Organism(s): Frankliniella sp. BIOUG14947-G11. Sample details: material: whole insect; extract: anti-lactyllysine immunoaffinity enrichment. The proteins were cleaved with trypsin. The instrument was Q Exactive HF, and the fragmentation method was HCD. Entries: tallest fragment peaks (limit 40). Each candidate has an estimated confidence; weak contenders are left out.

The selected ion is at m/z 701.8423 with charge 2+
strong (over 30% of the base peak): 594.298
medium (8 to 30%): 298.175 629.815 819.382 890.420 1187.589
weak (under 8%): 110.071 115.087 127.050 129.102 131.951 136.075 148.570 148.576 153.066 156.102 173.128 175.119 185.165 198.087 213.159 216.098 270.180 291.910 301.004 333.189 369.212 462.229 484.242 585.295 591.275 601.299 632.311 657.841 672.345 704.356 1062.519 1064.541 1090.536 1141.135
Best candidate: GSAPK[Lactyl]ADLEETGR
Reliability: 90%
Runners-up: none found
Modified residues: lactylation on K5 | Error: -2.5 ppm | Matched intensity: 83% | Backbone bonds with an ion: 10 of 12 | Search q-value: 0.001 | Protein: ATP synthase subunit alpha (LOC113206634, A0A482JNV8) | Residues: 59-71 | Observed mass: 1401.670 Da | Specificity: one end was not made by the enzyme
Explained peaks: 127.050 b2-H2O | 175.119 y1 | 198.087 b3-H2O | 216.098 b3 | 270.180 internal PK[Lactyl]-CO | 298.175 internal PK[Lactyl] | 333.189 y3 | 369.212 internal APK[Lactyl] | 462.229 y4 | 484.242 internal PK[Lactyl]AD | 585.295 y10-H2O^2+ | 591.275 y5 | 594.298 y10^2+ | 629.815 y11^2+ | 704.356 y6 | 819.382 y7 | 890.420 y8 | 1090.536 y9 | 1187.589 y10